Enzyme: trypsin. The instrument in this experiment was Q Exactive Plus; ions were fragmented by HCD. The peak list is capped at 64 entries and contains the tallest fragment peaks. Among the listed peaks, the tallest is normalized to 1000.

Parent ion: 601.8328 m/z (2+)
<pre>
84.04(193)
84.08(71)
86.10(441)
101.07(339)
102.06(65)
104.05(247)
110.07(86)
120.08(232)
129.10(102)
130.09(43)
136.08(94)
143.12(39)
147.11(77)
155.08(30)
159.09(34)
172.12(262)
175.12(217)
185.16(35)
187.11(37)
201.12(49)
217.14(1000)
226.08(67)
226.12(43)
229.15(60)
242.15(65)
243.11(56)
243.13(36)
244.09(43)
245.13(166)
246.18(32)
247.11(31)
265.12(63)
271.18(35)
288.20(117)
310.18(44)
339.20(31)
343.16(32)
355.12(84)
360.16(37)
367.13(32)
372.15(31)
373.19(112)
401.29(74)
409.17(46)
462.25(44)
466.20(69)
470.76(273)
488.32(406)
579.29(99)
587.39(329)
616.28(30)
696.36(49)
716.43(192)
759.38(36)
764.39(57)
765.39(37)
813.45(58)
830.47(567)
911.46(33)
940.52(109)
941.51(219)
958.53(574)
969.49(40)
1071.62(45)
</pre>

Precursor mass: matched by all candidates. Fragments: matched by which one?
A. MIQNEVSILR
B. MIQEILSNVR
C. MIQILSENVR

Option: A; peptide: MIQNEVSILR. Matching b and y ions: 12 for A, 6 for B and 6 for C.

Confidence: 99%
Interpreted peaks: 84.04 E-H2O immonium; 86.10 L/I immonium; 101.07 Q immonium; 102.06 E immonium; 104.05 M immonium; 175.12 y(1); 187.11 internal-VS; 201.12 internal-SI; 217.14 a(2); 226.08 internal-NE-H2O; 242.15 internal-IQ; 243.11 internal-QN; 244.09 internal-NE; 245.13 b(2); 271.18 y(2)-NH3; 288.20 y(2); 343.16 internal-NEV; 372.15 internal-QNE; 373.19 b(3); 401.29 y(3); 470.76 y(8)-H2O++; 488.32 y(4); 587.39 y(5); 616.28 b(5); 716.43 y(6); 813.45 y(7)-NH3; 830.47 y(7); 940.52 y(8)-H2O; 941.51 y(8)-NH3; 958.53 y(8); 1071.62 y(9)